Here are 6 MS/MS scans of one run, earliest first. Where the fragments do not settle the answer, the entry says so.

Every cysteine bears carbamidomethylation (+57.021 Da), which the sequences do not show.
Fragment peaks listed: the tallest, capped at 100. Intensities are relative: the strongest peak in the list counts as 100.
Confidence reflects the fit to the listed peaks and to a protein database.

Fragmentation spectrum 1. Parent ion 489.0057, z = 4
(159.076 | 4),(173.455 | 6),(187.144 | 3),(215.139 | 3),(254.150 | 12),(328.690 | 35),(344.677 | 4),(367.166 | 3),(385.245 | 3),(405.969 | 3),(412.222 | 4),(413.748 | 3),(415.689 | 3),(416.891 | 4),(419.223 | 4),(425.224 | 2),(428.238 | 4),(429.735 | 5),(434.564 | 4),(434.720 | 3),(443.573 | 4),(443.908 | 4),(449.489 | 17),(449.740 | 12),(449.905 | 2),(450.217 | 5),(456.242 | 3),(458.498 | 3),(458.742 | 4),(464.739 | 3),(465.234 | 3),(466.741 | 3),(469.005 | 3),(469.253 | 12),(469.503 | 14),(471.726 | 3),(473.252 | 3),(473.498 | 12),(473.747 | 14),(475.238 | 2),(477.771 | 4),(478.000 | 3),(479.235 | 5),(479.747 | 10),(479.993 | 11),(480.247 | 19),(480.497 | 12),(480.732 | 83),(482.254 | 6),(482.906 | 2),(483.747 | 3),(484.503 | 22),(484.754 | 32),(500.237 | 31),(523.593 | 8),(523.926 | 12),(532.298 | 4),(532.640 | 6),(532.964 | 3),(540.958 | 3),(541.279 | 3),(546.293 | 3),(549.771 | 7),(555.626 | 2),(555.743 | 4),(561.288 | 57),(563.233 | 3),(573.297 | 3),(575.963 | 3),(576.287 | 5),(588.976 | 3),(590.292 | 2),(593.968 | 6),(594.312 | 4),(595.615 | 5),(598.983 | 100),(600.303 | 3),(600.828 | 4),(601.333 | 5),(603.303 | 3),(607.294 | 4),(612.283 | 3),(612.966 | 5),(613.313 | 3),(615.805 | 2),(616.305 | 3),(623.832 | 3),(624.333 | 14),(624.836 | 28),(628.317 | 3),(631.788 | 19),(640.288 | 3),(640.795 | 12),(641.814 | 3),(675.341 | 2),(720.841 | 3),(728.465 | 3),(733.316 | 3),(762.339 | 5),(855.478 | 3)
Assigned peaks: 500.237: y9^2, 549.771: y10^2 +V, 720.841: y13^2 +PNM, 523.593: y14^3 +K, 561.288: y15^3 +L, 598.983: y16^3 +L, 449.489: y16^4, 159.076: b2 +GT, 385.245: b4 +LL, 855.478: b8, 428.238: b8^2, 477.771: b9^2 +V, 254.150: b3-H2O, 484.503: precursor-H2O^4, 484.754: precursor-NH3^4, 449.740: y16^4 M+1, 523.926: y14^3 M+1
Best match: GTLLKPNMVTPGHACTQK - 55%

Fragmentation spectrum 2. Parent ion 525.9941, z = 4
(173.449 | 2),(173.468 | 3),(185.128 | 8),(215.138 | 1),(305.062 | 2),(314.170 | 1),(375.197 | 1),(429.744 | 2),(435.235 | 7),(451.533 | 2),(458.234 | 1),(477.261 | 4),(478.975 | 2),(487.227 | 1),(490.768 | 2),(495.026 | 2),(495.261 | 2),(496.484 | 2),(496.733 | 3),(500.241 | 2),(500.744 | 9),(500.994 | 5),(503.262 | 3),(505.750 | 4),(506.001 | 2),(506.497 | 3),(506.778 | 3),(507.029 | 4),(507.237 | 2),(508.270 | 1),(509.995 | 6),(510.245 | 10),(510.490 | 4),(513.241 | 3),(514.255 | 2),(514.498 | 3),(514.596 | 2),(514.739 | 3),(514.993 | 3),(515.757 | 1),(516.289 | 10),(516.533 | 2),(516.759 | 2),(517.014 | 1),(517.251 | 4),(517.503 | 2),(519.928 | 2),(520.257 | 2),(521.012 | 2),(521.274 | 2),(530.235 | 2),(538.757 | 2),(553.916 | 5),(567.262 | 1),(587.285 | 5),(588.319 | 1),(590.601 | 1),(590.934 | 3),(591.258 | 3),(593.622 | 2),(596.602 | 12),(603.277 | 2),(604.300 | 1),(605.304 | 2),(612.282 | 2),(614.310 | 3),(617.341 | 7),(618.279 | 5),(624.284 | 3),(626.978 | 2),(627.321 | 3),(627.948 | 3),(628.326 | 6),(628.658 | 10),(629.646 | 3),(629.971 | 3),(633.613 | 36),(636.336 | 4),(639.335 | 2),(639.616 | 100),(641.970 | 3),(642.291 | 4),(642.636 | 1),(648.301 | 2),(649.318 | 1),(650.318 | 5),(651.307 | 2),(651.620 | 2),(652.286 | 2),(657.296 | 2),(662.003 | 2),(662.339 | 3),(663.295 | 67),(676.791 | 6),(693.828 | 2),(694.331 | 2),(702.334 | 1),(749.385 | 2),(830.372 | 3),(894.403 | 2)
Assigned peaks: 521.274: y4, 650.318: y5 +E, 749.385: y6 +V, 375.197: y6^2, 513.241: y8^2 +EM[+15.9949], 652.286: y10^2 +YD, 487.227: y11^3 +R, 530.235: y12^3 +E, 830.372: y13^2 +A, 553.916: y13^3, 894.403: y14^2 +Q, 596.602: y14^3, 639.616: y15^3 +E, 663.295: y16^3 +A, 185.128: b2 +LA, 314.170: b3 +E, 538.757: b9^2, 603.277: b10^2 +E, 676.791: b11^2 +M[+15.9949], 503.262: y4-H2O, 495.261: b5-H2O, 509.995: precursor-CH4SO^4, 510.245: precursor-CH4SO^4 M+1
Best match: LAEQAERYDEM[+15.9949]VES[+27.9949]MKK - 85%
Theoretical neutral mass: 2099.9504 Da; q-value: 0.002; Protein match: 14-3-3 protein epsilon (Ywhae, P62259); Protein positions: 13-29; Taxon: Mus musculus; Residues whose order the peaks leave open: Y8-D9, S14-K17

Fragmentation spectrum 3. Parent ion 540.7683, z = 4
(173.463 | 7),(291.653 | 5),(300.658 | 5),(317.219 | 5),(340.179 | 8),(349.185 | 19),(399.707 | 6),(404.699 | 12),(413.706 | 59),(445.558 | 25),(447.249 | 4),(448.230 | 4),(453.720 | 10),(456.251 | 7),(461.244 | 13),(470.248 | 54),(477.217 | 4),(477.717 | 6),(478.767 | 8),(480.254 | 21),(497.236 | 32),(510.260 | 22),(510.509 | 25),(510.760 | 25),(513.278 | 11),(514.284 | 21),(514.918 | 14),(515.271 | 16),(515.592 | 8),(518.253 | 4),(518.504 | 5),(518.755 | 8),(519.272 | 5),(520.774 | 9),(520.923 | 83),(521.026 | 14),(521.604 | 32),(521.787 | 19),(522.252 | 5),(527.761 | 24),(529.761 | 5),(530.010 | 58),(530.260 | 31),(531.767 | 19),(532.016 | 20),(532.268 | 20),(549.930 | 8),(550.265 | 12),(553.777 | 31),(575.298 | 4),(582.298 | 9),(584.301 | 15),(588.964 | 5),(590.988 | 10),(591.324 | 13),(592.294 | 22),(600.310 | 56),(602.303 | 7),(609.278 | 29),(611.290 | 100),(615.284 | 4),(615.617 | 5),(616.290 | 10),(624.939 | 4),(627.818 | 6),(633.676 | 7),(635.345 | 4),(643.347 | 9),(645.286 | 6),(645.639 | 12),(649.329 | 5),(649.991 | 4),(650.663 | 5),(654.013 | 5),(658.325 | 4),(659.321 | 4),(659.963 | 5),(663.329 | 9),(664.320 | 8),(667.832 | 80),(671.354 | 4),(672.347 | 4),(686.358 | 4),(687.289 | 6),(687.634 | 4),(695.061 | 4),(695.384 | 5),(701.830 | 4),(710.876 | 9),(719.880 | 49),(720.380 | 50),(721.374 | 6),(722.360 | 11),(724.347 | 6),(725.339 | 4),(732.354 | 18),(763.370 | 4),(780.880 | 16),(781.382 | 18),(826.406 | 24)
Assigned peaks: 317.219: y3 +LGK, 519.272: y5 +SD, 453.720: y8^2 +YSH, 497.236: y9^2 +S, 553.777: y10^2 +L, 611.290: y11^2 +D, 667.832: y12^2 +L, 445.558: y12^3, 732.354: y13^2 +E, 780.880: y14^2 +P, 520.923: y14^3, 549.930: y15^3 +S, 513.278: b5, 600.310: b6 +S, 300.658: b6^2, 349.185: b7^2 +P, 826.406: b8 +E, 413.706: b8^2, 470.248: b9^2 +L, 527.761: b10^2 +D, 584.301: b11^2 +L, 627.818: b12^2 +S, 615.284: b17^3, 659.321: y12-NH3^2, 582.298: b6-H2O, 291.653: b6-H2O^2, 340.179: b7-H2O^2, 404.699: b8-H2O^2, 461.244: b9-H2O^2, 518.755: b10-H2O^2, 575.298: b11-H2O^2, 550.265: y15^3 M+1, 615.617: b17^3 M+1, 781.382: y14^2 M+1
Best match: GLRGESPELDLSYSHSDLGK - 99%
Theoretical neutral mass: 2159.0495 Da; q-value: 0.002; Protein match: Myelin-associated glycoprotein (Mag, P20917); Protein positions: 586-605; Taxon: Mus musculus; Residues whose order the peaks leave open: G1-E5, Y13-H15, S16-D17, L18-K20

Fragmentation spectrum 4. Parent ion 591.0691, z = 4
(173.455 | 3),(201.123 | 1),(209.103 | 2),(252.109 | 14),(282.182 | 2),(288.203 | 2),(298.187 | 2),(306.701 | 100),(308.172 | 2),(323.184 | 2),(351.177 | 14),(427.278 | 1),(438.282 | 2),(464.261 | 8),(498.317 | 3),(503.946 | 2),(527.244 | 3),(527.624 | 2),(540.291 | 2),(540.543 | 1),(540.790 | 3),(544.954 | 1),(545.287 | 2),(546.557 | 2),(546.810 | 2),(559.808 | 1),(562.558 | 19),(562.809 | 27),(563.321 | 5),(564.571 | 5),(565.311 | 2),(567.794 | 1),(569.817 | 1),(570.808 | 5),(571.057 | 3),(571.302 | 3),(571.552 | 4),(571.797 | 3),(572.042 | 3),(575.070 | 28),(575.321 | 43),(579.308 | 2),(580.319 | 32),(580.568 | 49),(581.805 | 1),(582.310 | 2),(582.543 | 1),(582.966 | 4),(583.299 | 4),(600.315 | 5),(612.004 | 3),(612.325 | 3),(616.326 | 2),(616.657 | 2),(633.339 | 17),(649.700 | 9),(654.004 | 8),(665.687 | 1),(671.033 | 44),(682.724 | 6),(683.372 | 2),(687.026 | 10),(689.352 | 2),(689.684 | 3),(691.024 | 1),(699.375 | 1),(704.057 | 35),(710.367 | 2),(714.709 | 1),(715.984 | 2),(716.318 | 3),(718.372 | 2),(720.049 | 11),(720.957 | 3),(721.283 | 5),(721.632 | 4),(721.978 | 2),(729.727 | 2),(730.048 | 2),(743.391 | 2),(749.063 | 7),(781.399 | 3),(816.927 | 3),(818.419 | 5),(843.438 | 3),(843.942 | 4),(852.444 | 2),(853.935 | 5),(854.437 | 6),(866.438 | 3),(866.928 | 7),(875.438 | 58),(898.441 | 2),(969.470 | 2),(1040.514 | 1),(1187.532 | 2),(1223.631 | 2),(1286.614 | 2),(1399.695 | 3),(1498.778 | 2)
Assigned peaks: 306.701: y5^2, 569.817: y10^2, 503.946: y13^3 +TNR, 527.624: y14^3 +A, 600.315: y16^3 +M[+15.9949]A, 633.339: y17^3 +V, 671.033: y18^3 +I, 704.057: y19^3 +V, 562.558: y20^4 +H, 252.109: b2 +[+43.0058]-AH, 351.177: b3 +V, 464.261: b4 +I, 710.367: b6 +VM[+15.9949], 781.399: b7 +A, 852.444: b8 +A, 1223.631: b11 +TNR, 612.325: b11^2, 875.438: b16^2, 427.278: y3-NH3, 498.317: y4-NH3, 298.187: y5-NH3^2, 866.438: b16-H2O^2, 866.928: b16-NH3^2, 323.184: a3, 575.070: precursor-CH4SO^4, 201.123: SI internal, 282.182: PAL internal, 438.282: PALR internal, 527.244: PNSID internal, 562.809: y20^4 M+1, 575.321: precursor-CH4SO^4 M+1
Best match: [+43.0058]-AHVIVM[+15.9949]AATNRPNSIDPALRR - 60%

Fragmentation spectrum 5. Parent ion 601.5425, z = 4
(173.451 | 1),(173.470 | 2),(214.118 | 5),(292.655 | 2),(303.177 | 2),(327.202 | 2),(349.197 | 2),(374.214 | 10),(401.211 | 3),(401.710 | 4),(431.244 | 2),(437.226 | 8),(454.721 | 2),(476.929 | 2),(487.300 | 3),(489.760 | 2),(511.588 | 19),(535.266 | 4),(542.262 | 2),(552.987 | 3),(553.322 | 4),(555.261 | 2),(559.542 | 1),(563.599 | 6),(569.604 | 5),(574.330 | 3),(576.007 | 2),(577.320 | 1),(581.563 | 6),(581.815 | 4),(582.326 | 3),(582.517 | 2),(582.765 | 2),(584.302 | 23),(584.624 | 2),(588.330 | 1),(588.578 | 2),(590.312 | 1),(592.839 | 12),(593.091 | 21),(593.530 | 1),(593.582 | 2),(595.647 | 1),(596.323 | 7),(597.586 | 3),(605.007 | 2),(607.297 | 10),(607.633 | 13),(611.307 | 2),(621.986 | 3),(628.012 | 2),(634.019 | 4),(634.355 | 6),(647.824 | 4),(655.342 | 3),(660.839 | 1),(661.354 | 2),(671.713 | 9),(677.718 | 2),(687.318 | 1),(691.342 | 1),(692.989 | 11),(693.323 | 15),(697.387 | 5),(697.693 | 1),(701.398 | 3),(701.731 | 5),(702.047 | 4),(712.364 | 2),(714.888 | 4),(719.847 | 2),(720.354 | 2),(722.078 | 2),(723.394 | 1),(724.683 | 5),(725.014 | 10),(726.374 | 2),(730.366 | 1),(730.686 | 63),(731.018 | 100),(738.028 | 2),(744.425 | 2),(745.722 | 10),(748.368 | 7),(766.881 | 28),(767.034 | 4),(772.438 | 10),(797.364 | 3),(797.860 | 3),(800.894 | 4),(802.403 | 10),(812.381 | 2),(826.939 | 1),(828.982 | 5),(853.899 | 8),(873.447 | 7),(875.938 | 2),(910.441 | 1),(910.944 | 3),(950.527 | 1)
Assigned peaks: 647.824: y11^2, 691.342: y12^2 +S, 719.847: y13^2 +G, 748.368: y14^2 +G, 812.381: y15^2 +Q, 584.624: y16^3 +Q, 692.989: y19^3 +GHM, 730.686: y20^3 +L, 214.118: b2 +NV, 327.202: b3 +L, 454.721: b8^2, 555.261: b11^2 +GGS, 693.323: y19^3 M+1, 720.354: y13^2 M+1, 731.018: y20^3 M+1
Best match: NVLGHMQQGGSPTPFDRN[+0.9840]FATK - 50%

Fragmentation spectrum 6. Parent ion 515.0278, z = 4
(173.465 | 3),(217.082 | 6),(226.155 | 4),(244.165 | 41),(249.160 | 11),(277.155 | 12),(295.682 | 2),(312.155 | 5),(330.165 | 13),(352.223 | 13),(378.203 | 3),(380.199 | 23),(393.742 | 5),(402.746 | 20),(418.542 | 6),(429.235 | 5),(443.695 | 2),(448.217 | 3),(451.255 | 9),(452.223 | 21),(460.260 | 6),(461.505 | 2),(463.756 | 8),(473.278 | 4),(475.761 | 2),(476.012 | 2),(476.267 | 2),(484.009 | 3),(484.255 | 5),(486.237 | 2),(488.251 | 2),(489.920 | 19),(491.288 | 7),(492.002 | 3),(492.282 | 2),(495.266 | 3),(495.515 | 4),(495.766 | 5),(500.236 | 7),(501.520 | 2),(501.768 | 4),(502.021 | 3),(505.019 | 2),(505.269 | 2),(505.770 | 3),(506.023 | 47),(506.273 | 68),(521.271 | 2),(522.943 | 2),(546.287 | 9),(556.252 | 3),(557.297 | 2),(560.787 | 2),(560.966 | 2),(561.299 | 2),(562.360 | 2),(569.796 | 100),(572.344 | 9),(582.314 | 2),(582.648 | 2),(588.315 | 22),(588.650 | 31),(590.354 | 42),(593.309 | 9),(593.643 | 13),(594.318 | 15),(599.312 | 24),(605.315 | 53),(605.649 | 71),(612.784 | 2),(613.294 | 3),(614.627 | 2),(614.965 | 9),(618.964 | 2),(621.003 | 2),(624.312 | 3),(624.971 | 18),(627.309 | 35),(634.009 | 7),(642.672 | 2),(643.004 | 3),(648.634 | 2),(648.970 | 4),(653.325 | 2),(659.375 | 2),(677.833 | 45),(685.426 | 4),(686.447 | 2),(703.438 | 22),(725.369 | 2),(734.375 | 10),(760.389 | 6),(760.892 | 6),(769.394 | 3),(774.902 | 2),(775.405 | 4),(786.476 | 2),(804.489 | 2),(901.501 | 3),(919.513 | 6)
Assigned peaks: 244.165: y2 +PK, 463.756: y8^2, 521.271: y9^2 +D, 569.796: y10^2 +P, 380.199: y10^3, 627.309: y11^2 +D, 418.542: y11^3, 677.833: y12^2 +T, 452.223: y12^3, 734.375: y13^2 +L, 489.920: y13^3, 522.943: y14^3 +V, 594.318: y16^3 +TL, 277.155: b2 +LY, 378.203: b3 +T, 491.288: b4 +L, 590.354: b5 +V, 703.438: b6 +L, 804.489: b7 +T, 919.513: b8 +D, 605.315: b16^3, 226.155: y2-H2O, 560.787: y10-H2O^2, 725.369: y13-H2O^2, 774.902: y14-H2O^2, 473.278: b4-H2O, 572.344: b5-H2O, 685.426: b6-H2O, 786.476: b7-H2O, 901.501: b8-H2O, 249.160: a2, 562.360: a5, 217.082: TD internal, 312.155: LTD-H2O internal, 330.165: LTD internal, 429.235: VLTD internal, 605.649: b16^3 M+1, 775.405: y14-H2O^2 M+1
Best match: LYTLVLTDPDAPS[+27.9949]RKDPK - 70%; or LYTLVLTDPDAPSRK[+27.9949]DPK - 10%
The doubt is over which residue is modified.
Protein match: Phosphatidylethanolamine-binding protein 1 (Pebp1, P70296); Protein positions: 63-80; Taxon: Mus musculus

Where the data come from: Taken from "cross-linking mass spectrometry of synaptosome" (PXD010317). This one is from Mus musculus. Conditions of this sample: run type: fraction series; strain: C57BL/6; material: hippocampus; extract: synaptosome fraction; treatment: DSSO cross-linking; fraction: SCX fraction 17. The proteins underwent trypsin digestion. The spectra come from LTQ Orbitrap Elite, and fragmentation was by CID.